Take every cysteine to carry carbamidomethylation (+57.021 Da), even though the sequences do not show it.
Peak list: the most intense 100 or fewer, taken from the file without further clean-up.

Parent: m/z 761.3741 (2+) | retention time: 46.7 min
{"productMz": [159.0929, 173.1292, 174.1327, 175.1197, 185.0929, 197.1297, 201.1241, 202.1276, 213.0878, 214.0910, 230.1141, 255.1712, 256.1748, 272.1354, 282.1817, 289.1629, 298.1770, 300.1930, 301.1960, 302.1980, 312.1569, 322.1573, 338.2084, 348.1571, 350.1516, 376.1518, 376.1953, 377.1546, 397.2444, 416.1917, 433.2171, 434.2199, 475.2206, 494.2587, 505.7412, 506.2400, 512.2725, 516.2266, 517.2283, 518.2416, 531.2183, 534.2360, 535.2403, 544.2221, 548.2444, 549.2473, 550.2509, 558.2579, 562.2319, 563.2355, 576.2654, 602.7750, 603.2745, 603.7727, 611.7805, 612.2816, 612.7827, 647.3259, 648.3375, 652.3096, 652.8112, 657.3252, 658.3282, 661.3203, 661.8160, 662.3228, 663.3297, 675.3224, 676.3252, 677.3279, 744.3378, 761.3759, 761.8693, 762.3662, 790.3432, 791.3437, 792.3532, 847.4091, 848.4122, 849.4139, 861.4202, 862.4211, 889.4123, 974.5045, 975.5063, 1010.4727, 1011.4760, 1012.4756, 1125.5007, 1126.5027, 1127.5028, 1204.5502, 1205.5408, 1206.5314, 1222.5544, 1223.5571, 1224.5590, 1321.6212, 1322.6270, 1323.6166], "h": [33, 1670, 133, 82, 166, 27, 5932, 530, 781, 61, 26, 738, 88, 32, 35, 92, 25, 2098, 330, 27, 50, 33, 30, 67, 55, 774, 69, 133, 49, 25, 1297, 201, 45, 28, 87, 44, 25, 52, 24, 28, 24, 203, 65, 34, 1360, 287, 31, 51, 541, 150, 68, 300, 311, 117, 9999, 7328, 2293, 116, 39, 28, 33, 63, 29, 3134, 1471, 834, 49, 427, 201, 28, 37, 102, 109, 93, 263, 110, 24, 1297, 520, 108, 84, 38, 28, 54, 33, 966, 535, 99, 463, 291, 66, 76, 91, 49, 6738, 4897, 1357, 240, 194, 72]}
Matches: {"SLVPDYWIDGSNR": "99%"}
PTMs: none | Formula: C68H100N18O22 | Error: +5.1 ppm | Share of listed intensity explained: 87% | Cleavages seen: 11 of 12 | Taxon: Homo sapiens | Order not fixed by the main ion series: S1-L2
Fragment annotation:
m/z 175.12: y1
m/z 289.16: y2
m/z 376.20: y3
m/z 433.22: y4
m/z 548.24: y5
m/z 847.41: y7
m/z 1010.47: y8
m/z 505.74: y8(2+)
m/z 1125.50: y9
m/z 1222.55: y10
m/z 611.78: y10(2+)
m/z 1321.62: y11
m/z 201.12: b2
m/z 300.19: b3
m/z 397.24: b4
m/z 512.27: b5
m/z 861.42: b7
m/z 974.50: b8
m/z 272.14: y2-17
m/z 416.19: y4-17
m/z 531.22: y5-17
m/z 1204.55: y10-18
m/z 602.78: y10-18(2+)
m/z 652.31: y11-18(2+)
m/z 282.18: b3-18
m/z 494.26: b5-18
m/z 657.33: b6-18
m/z 173.13: a2
m/z 761.38: prec(2+)
m/z 185.09: internal PD-28
m/z 197.13: internal VP
m/z 213.09: internal PD
m/z 312.16: internal VPD
m/z 322.16: internal YW-28
m/z 350.15: internal YW
m/z 376.15: internal PDY
m/z 475.22: internal VPDY
m/z 562.23: internal PDYW
m/z 790.34: internal PDYWID
m/z 159.09: imm W
m/z 174.13: a2 M+1
m/z 202.13: b2 M+1
m/z 214.09: internal PD M+1
m/z 301.20: b3 M+1
m/z 302.20: b3 M+2
m/z 377.15: internal PDY M+1
m/z 434.22: y4 M+1
m/z 506.24: y8(2+) M+1
m/z 549.25: y5 M+1
m/z 550.25: y5 M+2
m/z 563.24: internal PDYW M+1
m/z 603.27: y10-18(2+) M+1
m/z 603.77: y10-18(2+) M+2
m/z 612.28: y10(2+) M+1
m/z 612.78: y10(2+) M+2
m/z 652.81: y11-18(2+) M+1
m/z 658.33: b6-18 M+1
m/z 791.34: internal PDYWID M+1
m/z 792.35: internal PDYWID M+2
m/z 848.41: y7 M+1
m/z 849.41: y7 M+2
m/z 862.42: b7 M+1
m/z 975.51: b8 M+1
m/z 1011.48: y8 M+1
m/z 1012.48: y8 M+2
m/z 1126.50: y9 M+1
m/z 1127.50: y9 M+2
m/z 1223.56: y10 M+1
m/z 1224.56: y10 M+2
m/z 1322.63: y11 M+1

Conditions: The biological material was derived from Homo sapiens. The fragmentation method was HCD.